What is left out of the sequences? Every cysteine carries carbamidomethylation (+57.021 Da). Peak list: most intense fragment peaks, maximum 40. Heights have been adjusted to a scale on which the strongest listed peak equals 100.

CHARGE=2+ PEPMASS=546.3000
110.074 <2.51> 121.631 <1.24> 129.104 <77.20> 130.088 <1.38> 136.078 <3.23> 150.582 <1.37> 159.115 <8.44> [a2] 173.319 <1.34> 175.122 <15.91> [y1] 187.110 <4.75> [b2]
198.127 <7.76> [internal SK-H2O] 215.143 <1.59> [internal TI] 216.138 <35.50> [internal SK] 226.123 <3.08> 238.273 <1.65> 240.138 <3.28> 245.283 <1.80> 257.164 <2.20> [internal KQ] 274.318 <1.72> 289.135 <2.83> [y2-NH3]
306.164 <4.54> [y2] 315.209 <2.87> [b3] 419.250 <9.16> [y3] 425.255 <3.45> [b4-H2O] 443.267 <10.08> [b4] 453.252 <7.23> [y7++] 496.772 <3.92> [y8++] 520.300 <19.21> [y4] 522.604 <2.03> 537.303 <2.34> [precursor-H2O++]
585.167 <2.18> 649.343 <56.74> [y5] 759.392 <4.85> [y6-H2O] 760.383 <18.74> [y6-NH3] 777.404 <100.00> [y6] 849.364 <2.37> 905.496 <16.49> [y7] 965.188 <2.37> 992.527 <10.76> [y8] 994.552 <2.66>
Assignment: VSKQETIMR (near certain)
Mods: none | Molecular formula: C45H82N14O15S | Calculated mass: 1090.5805 Da | Error: +4.5 ppm | Protein match: Transcriptional repressor p66-beta (GATAD2B, Q8WXI9) | Protein positions: 496-504 | Organism: Homo sapiens | Stretches of unproven order: none

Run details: Material from Homo sapiens was analysed. Fragmentation type: HCD.